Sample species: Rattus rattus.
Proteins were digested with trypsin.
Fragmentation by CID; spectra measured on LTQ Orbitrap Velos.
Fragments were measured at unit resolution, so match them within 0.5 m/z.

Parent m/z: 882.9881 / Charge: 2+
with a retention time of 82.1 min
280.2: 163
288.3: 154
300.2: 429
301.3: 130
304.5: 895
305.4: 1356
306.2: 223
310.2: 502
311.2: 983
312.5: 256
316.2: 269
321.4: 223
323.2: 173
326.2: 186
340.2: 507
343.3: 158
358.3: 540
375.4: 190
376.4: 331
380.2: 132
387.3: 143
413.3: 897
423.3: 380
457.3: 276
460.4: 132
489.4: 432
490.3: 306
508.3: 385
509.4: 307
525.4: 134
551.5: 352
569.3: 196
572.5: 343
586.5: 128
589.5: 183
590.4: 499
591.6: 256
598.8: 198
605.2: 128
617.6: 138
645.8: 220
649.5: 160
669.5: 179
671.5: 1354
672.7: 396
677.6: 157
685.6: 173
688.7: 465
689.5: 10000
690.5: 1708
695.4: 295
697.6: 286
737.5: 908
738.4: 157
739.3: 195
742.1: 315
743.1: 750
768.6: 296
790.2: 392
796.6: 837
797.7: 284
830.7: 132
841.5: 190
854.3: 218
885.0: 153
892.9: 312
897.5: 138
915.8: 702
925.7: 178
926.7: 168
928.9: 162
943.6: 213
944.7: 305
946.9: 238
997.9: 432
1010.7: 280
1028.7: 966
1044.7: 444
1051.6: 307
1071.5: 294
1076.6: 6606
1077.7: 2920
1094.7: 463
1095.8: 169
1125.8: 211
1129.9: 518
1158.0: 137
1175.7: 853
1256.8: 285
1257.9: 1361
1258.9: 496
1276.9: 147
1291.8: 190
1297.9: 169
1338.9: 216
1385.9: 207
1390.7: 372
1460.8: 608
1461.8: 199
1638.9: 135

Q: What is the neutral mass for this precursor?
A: Result 1763.962 Da; calc: (m/z − 1.00728) × 2.

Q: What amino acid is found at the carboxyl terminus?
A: D, that is, aspartate.

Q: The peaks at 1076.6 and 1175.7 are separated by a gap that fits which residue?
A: Peak-to-peak difference 99.1; matches valine (V), residue mass 99.1.

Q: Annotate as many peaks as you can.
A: 508.3 y4; 737.5 y6; 1076.6 y9; 1175.7 y10; 376.4 b1; 489.4 b2; 590.4 b3; 689.5 b4; 915.8 b6; 1028.7 b7; 1129.9 b8; 1257.9 b9; 1385.9 b10; 572.5 b3-18; 671.5 b4-18; 768.6 b5-18; 1010.7 b7-18; 591.6 b3 iso1; 672.7 b4-18 iso1; 690.5 b4 iso1; 738.4 y6 iso1; 1077.7 y9 iso1

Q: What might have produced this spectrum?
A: [iTRAQ8plex]-ALTVPELTQQVFD
Match confidence: 0.99
Runners-up: none found

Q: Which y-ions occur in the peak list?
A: y4, y6, y9 and y10.

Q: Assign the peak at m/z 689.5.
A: It is b4 at m/z 689.5: the first 4 residues (ALTV), charge 1+.

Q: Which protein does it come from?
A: Tubulin beta-5 chain (Tubb5, P69897, Rattus norvegicus), residues 283 to 295.